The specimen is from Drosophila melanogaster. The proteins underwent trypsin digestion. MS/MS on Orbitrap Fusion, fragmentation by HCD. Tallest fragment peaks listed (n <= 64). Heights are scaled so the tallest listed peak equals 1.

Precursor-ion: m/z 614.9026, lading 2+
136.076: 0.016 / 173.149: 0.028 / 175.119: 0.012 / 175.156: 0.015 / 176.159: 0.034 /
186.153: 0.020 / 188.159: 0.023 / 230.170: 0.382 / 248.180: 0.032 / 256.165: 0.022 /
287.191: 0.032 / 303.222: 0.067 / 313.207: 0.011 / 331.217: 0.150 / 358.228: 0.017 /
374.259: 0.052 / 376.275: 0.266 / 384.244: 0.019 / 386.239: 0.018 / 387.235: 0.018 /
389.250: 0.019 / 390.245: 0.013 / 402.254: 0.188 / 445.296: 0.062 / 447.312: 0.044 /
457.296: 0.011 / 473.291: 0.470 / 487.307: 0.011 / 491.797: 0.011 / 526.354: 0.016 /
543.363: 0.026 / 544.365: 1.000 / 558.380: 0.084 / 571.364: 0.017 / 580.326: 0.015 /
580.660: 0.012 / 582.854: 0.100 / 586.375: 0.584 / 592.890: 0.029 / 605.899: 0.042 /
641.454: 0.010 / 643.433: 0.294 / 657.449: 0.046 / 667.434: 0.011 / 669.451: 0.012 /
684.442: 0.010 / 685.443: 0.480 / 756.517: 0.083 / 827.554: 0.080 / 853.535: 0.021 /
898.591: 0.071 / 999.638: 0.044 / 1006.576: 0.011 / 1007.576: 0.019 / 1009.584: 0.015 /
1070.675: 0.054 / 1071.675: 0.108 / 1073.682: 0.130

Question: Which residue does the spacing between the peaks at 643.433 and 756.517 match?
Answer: Gap 113.084: leucine or isoleucine (L/I), residue mass 113.084.

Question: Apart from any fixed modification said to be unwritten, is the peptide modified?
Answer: Yes, it is modified: a TMT 6/10/11-plex tag on the N-terminus and a TMT 6/10/11-plex tag on K8.

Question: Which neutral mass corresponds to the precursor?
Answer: First m/z − 1.00728, then × 2: 1227.791 Da.

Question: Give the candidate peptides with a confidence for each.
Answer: [+229.1629]-TAAIVPAK[+229.1629] 0.99

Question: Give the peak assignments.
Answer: [(376.275, "y1 +K[+229.1629]"), (447.312, "y2 +A"), (544.365, "y3 +P"), (643.433, "y4 +V"), (756.517, "y5 +I"), (827.554, "y6 +A"), (898.591, "y7 +A"), (331.217, "b1 +[+229.1629]-T"), (402.254, "b2 +A"), (473.291, "b3 +A"), (586.375, "b4 +I"), (685.443, "b5 +V"), (853.535, "b7 +PA"), (526.354, "y3-H2O"), (384.244, "b2-H2O"), (667.434, "b5-H2O"), (303.222, "a1"), (374.259, "a2"), (445.296, "a3"), (558.380, "a4"), (657.449, "a5"), (605.899, "p-H2O²⁺"), (256.165, "int AAI"), (230.170, "whole tag")]

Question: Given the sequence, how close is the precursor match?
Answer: -4.1 ppm, based on a calculated m/z of 614.9051.

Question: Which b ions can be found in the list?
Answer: b1, b2, b3, b4, b5 and b7.

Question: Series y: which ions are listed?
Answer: y1, y2, y3, y4, y5, y6 and y7.